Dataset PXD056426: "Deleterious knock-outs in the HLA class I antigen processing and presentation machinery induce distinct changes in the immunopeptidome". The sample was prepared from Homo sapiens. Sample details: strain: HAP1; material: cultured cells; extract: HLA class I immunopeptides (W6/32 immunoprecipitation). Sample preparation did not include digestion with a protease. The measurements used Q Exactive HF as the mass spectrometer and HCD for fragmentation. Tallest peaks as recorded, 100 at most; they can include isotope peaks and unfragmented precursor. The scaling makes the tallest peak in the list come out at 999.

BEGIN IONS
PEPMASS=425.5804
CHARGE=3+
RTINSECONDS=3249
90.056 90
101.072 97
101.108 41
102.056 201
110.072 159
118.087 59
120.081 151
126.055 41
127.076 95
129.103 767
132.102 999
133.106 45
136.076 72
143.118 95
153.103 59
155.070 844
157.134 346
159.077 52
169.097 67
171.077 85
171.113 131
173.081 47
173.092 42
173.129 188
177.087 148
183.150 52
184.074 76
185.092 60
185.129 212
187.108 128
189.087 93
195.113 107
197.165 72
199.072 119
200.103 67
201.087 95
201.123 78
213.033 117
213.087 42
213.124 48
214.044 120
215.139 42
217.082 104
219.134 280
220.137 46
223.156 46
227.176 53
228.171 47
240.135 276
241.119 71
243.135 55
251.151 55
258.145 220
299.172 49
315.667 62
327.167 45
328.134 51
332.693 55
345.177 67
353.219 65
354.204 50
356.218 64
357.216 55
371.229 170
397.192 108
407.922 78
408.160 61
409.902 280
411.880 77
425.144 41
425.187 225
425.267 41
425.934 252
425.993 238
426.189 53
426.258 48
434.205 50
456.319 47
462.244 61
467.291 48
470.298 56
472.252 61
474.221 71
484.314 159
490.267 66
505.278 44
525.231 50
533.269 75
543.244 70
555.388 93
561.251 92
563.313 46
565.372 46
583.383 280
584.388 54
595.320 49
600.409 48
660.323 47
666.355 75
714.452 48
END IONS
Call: KELLVKESESL, confident, 99%
Modifications: none
Formula: C56H99N13O20
Theoretical neutral mass: 1273.7129 Da
Precursor mass error: +5.0 ppm
Matched intensity: 31%
Bonds covered: 6 of 10
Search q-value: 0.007
Protein's organism: Homo sapiens
Order taken from the database: K1-E2, K6-E9
Fragment ions: 101.108: a1, 102.056: E immonium, 132.102: y1, 133.106: y1 iso1, 201.123: y2-H2O, 219.134: y2, 220.137: y2 iso1, 240.135: b2-H2O, 241.119: b2-NH3, 258.145: b2, 327.167: int. KES-H2O, 345.177: int. KES, 353.219: b3-H2O, 354.204: b3-NH3, 356.218: int. ELL, 357.216: int. VKE, 371.229: b3, 456.319: a4, 467.291: b4-NH3, 470.298: int. LVKE, 474.221: int. KESE, 484.314: b4, 555.388: a5, 563.313: b10-H2O^2, 565.372: b5-H2O, 583.383: b5, 584.388: b5 iso1